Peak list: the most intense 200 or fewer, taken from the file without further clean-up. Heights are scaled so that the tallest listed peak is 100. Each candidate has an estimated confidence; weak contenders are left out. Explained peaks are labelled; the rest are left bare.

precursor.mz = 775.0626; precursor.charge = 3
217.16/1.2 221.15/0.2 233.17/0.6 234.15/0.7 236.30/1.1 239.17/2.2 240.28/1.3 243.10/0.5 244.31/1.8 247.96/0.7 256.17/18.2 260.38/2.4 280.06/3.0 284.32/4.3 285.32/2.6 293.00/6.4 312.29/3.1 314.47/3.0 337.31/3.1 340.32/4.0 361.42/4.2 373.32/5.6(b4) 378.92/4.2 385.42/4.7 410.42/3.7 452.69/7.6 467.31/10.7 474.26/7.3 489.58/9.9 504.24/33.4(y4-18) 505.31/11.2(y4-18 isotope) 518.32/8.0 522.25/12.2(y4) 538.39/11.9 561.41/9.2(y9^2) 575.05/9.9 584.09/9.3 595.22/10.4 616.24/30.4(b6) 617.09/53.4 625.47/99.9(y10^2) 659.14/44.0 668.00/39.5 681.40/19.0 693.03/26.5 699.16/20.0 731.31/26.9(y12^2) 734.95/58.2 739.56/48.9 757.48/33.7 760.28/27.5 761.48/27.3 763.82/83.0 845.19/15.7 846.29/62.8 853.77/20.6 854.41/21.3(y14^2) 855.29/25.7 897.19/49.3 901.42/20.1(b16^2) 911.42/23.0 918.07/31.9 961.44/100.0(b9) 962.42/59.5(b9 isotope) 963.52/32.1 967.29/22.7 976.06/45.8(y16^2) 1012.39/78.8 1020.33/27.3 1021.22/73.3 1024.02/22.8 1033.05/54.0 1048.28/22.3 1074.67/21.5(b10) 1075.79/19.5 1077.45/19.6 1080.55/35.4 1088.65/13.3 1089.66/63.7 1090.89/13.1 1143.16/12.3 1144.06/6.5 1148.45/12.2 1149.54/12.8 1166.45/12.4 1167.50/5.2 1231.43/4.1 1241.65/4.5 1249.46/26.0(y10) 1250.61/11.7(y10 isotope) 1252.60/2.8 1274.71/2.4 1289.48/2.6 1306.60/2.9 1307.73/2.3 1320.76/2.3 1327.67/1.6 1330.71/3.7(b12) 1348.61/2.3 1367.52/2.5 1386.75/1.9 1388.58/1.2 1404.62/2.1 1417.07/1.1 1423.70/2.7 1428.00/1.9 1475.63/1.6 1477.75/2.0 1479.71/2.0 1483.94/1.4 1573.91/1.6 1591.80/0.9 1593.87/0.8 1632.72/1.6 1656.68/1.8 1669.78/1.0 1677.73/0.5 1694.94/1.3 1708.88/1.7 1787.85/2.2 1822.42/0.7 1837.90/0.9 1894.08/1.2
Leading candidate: ATAENEFVVLKKDVD[Dehydrated]C[Carbamidomethyl]AYLR
Reliability: 0.55
Other possibilities: ATAENEFVVLKKD[Dehydrated]VDC[Carbamidomethyl]AYLR [0.30]; something unlisted [0.15]
The site of the modification is ambiguous.
Taxon: Mus musculus

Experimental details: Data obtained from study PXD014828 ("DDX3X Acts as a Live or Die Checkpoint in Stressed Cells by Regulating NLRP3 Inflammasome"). Species sampled: Mus musculus. Sample details: material: bone marrow-derived macrophages; extract: antibody immunoprecipitate, in-gel trypsin/LysC digest. The proteins underwent trypsin digestion. Spectra were acquired on Q Exactive. Fragment m/z values are accurate only to about 0.5.